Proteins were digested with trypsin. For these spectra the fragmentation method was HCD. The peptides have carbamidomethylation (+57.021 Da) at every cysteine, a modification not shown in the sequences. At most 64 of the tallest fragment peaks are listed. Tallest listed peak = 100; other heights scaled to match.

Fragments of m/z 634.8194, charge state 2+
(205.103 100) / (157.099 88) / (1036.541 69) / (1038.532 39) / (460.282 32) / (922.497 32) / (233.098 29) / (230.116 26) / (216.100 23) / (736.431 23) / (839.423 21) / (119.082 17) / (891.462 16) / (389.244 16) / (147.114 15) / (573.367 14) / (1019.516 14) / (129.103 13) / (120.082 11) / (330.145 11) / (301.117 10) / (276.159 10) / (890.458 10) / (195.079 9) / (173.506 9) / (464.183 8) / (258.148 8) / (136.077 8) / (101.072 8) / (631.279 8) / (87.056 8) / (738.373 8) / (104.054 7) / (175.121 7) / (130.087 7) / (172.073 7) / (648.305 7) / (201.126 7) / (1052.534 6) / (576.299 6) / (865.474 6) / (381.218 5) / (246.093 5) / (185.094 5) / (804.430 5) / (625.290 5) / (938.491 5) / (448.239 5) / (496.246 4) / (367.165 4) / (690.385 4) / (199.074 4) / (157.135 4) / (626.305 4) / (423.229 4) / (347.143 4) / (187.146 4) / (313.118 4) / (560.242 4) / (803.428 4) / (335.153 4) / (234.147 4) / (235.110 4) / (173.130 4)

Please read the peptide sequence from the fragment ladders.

In neutral form, the 2+ precursor at m/z 634.8194 has a mass of 1267.624 Da.

y series | from C-terminus | start H2O + H+ (19.018):
y1 147.114: +128.096 = K
y2 276.159: +129.045 = E
y3 389.244: +113.085 = L/I
y4 460.282: +71.038 = A
y5 573.367: +113.085 = L/I
y6 736.431: +163.064 = Y
y7 865.474: +129.043 = E
y8 922.497: +57.023 = G
y9 1036.541: +114.044 = N
Taking the last y ion from MH+ leaves 232.09 = tentatively M + T, order unknown

With a proton (1.007) as the starting point, the b ladder from the N-terminus reads:
b2 233.098: +232.091 = tentatively M + T, order unknown
b3 347.143: +114.045 = N

That gives {232.091}NGEYLALEK; these steps do not settle the rest. Leu and Ile weigh the same, so both are written L.

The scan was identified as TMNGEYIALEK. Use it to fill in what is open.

TM accounts for the 232.091 gap (calc. 232.088).
Its calculated mass is 1267.612 Da, and the precursor gives 1267.624.

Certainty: 99%
Fragment annotation:
205.103: a2
1036.541: y9
460.282: y4
922.497: y8
233.098: b2
736.431: y6
389.244: y3
147.114: y1
573.367: y5
1019.516: y9-NH3
129.103: y1-H2O
301.117: int(NGE)
276.159: y2
464.183: int(NGEY)
258.148: y2-H2O
136.077: imm. Y
87.056: imm. N
104.054: imm. M
130.087: y1-NH3
172.073: int(NG)
865.474: y7
246.093: int(MN)
626.305: precursor-NH3++
347.143: b3